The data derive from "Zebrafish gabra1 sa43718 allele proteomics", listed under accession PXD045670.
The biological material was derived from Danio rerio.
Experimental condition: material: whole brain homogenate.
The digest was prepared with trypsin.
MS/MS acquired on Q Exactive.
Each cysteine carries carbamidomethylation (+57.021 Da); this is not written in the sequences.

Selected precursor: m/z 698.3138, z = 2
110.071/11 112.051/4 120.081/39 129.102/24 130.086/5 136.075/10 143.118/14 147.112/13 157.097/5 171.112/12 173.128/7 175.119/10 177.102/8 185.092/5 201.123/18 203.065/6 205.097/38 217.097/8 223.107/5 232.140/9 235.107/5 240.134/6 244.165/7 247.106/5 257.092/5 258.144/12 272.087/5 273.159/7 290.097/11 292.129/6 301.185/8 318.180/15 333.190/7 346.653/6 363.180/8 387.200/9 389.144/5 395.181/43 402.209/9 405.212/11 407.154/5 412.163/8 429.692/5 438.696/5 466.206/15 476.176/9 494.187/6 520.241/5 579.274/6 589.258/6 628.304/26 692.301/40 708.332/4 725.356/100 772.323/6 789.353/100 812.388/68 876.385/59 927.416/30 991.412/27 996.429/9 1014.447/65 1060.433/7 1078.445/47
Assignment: FGISDSPPESM[Oxidation]GR - almost certain, 99%
Modified residues: oxidation on M11; Cleavages seen: 9 of 12; Measured neutral mass: 1394.613 Da
Peak annotations: Imm-F = 120.08; int. GI-CO = 143.12; int. SP-CO = 157.10; int. GI = 171.11; int. IS-CO = 173.13; y1 = 175.12; a2 = 177.10; int. SP = 185.09; int. IS = 201.12; int. SD = 203.07; b2 = 205.10; y2 = 232.14; int. GIS-H2O = 240.13; int. GIS = 258.14; int. SDS-H2O = 272.09; int. SDS = 290.10; b3 = 318.18; y6²⁺ = 346.65; y7-CH4SO²⁺ = 363.18; b4-H2O = 387.20; y7²⁺ = 395.18; y4-CH4SO = 402.21; b4 = 405.21; y8-H2O²⁺ = 429.69; y8²⁺ = 438.70; y4 = 466.21; b5 = 520.24; b6-H2O = 589.26; y6-CH4SO = 628.30; y6 = 692.30; y7-CH4SO = 725.36; y7-NH3 = 772.32; y7 = 789.35; y8-CH4SO = 812.39; y8 = 876.39; y9-CH4SO = 927.42; y9 = 991.41; y10-CH4SO = 1014.45; y10-H2O = 1060.43; y10 = 1078.45